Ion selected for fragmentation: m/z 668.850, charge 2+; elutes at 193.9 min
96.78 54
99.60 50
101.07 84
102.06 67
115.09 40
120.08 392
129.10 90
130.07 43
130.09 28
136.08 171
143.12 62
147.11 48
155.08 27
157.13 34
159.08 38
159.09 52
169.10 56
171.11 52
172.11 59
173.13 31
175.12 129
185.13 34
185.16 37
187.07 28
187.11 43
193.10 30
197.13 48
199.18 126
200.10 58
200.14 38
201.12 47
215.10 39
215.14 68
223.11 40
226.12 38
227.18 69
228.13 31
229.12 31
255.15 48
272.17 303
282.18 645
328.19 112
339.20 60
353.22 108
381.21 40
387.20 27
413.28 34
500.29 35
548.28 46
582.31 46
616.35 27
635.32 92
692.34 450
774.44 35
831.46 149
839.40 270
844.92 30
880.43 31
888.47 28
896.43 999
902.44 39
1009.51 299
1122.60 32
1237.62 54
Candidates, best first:
  VS[Formyl]ILGFGSFEPR | 75%
Annotated peaks: y(8) at 896.43; y(6) at 692.34; F immonium at 120.08; y(2) at 272.17; y(9) at 1009.51; y(7) at 839.40; y(1) at 175.12; internal IL-CO at 199.18; b(3) at 328.19; y(5) at 635.32; internal IL at 227.18; E immonium at 102.06; internal LG-CO at 143.12; y(11) at 1237.62; internal LG at 171.11; y(2)-NH3 at 255.15; internal S[Formyl]I-CO at 201.12; y(4) at 548.28; a(2) at 187.11; b(2) at 215.10; y(10) at 1122.60; internal S[Formyl]I at 229.12

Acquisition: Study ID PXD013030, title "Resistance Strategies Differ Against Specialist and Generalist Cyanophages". Recorded for this sample: organism: Synechococcus; treatment: cyanophage infection. The protease here was trypsin. Instrument and fragmentation method: Q Exactive, HCD.